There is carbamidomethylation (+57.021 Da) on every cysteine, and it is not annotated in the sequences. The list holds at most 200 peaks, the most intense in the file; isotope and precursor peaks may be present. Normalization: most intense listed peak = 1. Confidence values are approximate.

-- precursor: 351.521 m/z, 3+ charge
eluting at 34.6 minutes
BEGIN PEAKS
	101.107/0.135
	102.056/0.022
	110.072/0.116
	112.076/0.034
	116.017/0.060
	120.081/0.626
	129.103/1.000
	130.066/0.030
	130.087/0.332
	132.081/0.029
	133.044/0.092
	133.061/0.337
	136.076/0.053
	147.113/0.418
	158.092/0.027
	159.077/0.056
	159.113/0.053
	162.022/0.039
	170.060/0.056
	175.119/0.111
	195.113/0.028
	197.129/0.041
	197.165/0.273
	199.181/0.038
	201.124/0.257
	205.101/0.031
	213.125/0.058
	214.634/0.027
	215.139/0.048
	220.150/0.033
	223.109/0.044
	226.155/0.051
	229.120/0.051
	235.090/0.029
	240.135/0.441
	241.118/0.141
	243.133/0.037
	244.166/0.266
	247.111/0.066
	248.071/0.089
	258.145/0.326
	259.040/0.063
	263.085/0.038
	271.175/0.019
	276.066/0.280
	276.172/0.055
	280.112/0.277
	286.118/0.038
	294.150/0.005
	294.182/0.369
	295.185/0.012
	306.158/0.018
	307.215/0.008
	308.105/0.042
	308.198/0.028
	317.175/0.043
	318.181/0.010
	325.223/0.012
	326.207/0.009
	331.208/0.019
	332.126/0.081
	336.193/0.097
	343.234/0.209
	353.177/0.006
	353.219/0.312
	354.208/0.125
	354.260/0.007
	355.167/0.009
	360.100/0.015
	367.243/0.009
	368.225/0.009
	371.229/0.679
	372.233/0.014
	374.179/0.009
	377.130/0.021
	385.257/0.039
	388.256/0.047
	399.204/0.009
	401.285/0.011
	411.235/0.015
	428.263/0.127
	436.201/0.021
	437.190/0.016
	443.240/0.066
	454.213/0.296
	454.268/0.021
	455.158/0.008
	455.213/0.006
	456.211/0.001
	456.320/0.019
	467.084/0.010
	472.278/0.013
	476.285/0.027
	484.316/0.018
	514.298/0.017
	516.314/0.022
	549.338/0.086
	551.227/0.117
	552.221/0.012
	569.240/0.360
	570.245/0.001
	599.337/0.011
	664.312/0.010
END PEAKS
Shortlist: {"KEIIDCFK": 0.99}
PTMs: only the fixed ones | Elemental formula: C47H77N11O14S | Backbone bonds with an ion: 6 of 7 | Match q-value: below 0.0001 | Source protein: Transcription elongation factor GreA (greA, A0A0B7GV08) | Order not shown by the fragments: K1-E2
Peak labels: y1 147.11, y2 294.18, y3 454.21, y4 569.24, b2 258.15, b3 371.23, b4 484.32, b5 599.34, y1-H2O 129.10, y1-NH3 130.09, y2-H2O 276.17, y3-H2O 436.20, y3-NH3 437.19, y4-H2O 551.23, y5-H2O 664.31, b2-H2O 240.14, b2-NH3 241.12, b3-H2O 353.22, a1 101.11, a3 343.23, a4 456.32, internal ID-CO 201.12, internal EI-CO 215.14, internal ID 229.12, internal EI 243.13, internal DC-CO 248.07, internal DC 276.07, internal CF-CO 280.11, internal CF 308.11, E immonium 102.06, F immonium 120.08, C(cam) immonium 133.04, y2 iso1 295.19, b3 iso1 372.23, y3 iso1 455.21, y4 iso1 570.25

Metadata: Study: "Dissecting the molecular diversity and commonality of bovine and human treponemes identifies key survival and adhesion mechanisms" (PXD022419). The sample: material: cell pellet. Protein digestion was performed with trypsin. Instrument used: Q Exactive.